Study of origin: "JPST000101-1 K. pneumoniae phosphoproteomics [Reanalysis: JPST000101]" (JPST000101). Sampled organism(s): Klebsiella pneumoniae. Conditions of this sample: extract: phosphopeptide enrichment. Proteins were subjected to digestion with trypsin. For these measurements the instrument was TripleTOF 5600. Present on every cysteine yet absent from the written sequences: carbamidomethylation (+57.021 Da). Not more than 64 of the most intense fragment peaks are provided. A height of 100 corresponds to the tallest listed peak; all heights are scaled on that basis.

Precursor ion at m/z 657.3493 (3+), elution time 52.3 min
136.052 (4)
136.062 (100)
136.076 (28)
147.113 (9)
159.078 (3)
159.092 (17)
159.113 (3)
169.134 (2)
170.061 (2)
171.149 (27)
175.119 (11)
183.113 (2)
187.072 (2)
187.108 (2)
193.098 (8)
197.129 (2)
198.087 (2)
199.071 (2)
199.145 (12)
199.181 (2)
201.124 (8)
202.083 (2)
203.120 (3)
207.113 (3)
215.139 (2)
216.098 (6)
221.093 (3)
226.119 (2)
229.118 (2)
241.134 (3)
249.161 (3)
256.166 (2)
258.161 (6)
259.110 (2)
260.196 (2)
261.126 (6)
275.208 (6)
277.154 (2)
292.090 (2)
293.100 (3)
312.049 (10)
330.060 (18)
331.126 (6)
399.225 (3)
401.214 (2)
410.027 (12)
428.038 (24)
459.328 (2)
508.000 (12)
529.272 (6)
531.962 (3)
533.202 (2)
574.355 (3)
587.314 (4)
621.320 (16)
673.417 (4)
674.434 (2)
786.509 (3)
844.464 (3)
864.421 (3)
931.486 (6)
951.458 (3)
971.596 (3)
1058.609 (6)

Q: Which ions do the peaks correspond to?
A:
147.113,y1 +K
275.208,y2 +K
459.328,y4 +AI
574.355,y5 +D
673.417,y6 +V
786.509,y7 +I
971.596,y9 +NA
1058.609,y10 +S
199.145,b2 +VV
256.166,b3 +G
401.214,b4-H2O
171.149,a2
331.126,int. SQD
399.225,int. AIVD
136.076,Imm-Y

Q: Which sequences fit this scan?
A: VVGYSQDYSNAIVDAIKK, probability 99%

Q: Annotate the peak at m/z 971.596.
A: The peak at m/z 971.596 is y9: the last 9 residues (NAIVDAIKK), charge 1+.

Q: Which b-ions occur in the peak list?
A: b2 and b3.